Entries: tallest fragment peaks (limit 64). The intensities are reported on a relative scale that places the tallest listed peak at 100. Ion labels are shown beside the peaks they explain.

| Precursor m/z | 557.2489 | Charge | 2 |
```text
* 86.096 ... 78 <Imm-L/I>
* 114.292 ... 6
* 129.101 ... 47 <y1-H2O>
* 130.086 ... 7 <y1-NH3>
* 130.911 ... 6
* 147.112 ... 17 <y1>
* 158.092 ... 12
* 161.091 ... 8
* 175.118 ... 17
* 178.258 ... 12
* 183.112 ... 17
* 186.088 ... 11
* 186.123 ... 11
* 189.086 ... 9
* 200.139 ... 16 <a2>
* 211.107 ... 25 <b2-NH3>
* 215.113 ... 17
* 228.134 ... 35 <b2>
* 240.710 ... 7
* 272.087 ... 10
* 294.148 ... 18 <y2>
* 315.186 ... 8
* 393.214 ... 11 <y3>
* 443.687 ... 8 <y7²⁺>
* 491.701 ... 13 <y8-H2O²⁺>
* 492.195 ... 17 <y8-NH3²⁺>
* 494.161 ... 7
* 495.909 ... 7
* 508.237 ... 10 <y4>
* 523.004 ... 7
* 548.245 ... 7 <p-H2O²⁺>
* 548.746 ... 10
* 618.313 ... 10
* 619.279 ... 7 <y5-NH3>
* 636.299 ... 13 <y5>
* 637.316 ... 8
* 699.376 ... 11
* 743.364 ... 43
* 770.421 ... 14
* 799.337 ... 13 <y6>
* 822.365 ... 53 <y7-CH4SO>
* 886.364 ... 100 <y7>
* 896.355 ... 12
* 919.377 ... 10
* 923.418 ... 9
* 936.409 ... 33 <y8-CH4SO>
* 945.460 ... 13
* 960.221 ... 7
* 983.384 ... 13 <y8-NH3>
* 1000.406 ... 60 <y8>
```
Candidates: {"INSM(diox)QDVM(ox)K": "highly likely"}
Chemical formula: C43H76N12O18S2
Mass error: -0.9 ppm
Matched intensity: 65%
Bonds covered: 8 of 8
Measured neutral mass: 1112.483 Da

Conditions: The sample: organism: Saccharomyces cerevisiae. enzyme=trypsin. Fragmentation was done with HCD.